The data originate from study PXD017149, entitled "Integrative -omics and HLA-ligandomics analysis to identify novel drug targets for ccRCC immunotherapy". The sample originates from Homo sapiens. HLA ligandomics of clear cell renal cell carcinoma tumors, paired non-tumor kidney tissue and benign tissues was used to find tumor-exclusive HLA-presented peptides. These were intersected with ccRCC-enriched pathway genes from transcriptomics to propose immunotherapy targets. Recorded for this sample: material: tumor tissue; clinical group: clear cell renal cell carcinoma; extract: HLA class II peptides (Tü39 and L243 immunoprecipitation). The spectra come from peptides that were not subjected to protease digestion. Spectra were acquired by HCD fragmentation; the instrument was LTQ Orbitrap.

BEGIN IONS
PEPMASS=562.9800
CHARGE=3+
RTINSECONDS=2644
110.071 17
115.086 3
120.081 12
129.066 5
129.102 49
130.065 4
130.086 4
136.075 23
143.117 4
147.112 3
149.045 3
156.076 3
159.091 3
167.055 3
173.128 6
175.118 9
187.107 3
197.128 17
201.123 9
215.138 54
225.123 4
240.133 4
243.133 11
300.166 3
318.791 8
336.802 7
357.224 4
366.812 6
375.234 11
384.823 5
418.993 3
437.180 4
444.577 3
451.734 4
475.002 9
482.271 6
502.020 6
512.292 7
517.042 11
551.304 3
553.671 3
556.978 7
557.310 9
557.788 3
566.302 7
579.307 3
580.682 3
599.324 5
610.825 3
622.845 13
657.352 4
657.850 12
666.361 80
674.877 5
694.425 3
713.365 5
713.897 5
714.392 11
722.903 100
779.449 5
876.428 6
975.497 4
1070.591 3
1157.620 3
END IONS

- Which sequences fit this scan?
  1. EIISIRVYNSHSLR (prob. 0.99)

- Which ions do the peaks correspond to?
  110.071 = immonium H | 136.075 = immonium Y | 173.128 = IS-CO internal | 175.118 = y(1) | 201.123 = IS internal | 215.138 = a(2) | 225.123 = b(2)-H2O | 243.133 = b(2) | 300.166 = y(5)++ | 357.224 = y(3)-H2O | 375.234 = y(3) | 444.577 = y(11)+++ | 482.271 = y(12)+++ | 512.292 = y(4) | 556.978 = p-H2O+++ | 557.310 = p-H2O+++ M+1 | 557.788 = y(9)-NH3++ | 566.302 = y(9)++ | 599.324 = y(5) | 622.845 = y(10)++ | 657.352 = y(11)-H2O++ | 657.850 = y(11)-NH3++ | 666.361 = y(11)++ | 694.425 = b(6)-H2O | 713.365 = y(6) | 713.897 = y(12)-H2O++ | 714.392 = y(12)-NH3++ | 722.903 = y(12)++ | 779.449 = y(13)++ | 876.428 = y(7) | 975.497 = y(8) | 1070.591 = b(9)-H2O | 1157.620 = b(10)-H2O